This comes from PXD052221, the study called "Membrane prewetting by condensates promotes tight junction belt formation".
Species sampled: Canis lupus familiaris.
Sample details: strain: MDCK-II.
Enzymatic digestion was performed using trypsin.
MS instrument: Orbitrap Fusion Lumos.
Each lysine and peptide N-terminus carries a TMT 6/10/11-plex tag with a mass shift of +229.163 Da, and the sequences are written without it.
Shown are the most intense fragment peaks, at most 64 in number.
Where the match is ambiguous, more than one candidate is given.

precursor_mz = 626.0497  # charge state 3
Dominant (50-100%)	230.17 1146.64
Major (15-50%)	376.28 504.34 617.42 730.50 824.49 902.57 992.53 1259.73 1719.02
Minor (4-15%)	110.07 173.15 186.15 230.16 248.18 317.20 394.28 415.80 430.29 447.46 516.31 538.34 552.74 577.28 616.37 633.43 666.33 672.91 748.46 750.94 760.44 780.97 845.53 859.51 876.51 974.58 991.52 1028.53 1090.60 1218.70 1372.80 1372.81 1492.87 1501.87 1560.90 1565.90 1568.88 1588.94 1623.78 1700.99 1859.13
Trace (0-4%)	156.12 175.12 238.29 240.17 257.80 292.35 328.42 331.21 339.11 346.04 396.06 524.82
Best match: SLKDEDILQK [secure]
PTMs: only the fixed ones | Cleavages seen: 9 of 9 | Protein match: Very-long-chain enoyl-CoA reductase (TECR, A0A8C0SXX7) | Observed mass: 1875.127 Da | Order not fixed by the main ion series: none
Peak identities:
- 1146.64: b6
- 230.17: tag ion
- 376.28: y1
- 902.57: b4
- 730.50: y4
- 504.34: y2
- 617.42: y3
- 1259.73: b7
- 1372.81: b8
- 317.20: b1
- 974.58: y6
- 394.28: b3++
- 845.53: y5
- 516.31: b5++
- 430.29: b2
- 750.94: b9++